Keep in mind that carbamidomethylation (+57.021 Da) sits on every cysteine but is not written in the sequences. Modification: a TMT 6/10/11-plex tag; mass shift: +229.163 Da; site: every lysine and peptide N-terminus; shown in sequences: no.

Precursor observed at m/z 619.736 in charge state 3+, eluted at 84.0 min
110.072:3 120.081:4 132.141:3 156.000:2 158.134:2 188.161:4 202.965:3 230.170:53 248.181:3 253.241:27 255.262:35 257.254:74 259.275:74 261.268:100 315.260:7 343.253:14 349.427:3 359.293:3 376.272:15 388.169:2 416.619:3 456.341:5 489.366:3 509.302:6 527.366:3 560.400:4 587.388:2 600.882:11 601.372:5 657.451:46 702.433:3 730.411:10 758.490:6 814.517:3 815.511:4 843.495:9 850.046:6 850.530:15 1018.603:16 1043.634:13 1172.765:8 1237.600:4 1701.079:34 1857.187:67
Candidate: IICNLKPALK
Probability correct: 99%
Chemical formula: C77[13C]12H156N17[15N]3O19S
Calculated mass: 1856.1890 Da
Intensity explained: 34%
Backbone bonds with an ion: 8 of 9
Precursor neutral mass: 1856.186 Da
Residues the ladder does not order: C3-N4
Assignments:
cleaved tag	230.170
a1	315.260
b1	343.253
y1	376.272
b2	456.341
y2	489.366
y3	560.400
b6^2	600.882
y4	657.451
b4	730.411
b5	843.495
prec	1857.187

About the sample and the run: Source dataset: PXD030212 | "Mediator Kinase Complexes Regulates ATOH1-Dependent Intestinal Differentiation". Taxon: Mus musculus. Organoids lysed in NTEN buffer with protease/phosphatase inhibitors; immunoprecipitation with MED1, MED12, ARID1A or IgG on Protein A/G Dynabeads; TMT isobaric labelling; MS2 acquisition on Orbitrap Exploris 480. Experimental condition: material: small intestinal organoids. Proteolytic enzyme: trypsin. Spectra were acquired on Orbitrap Exploris 480.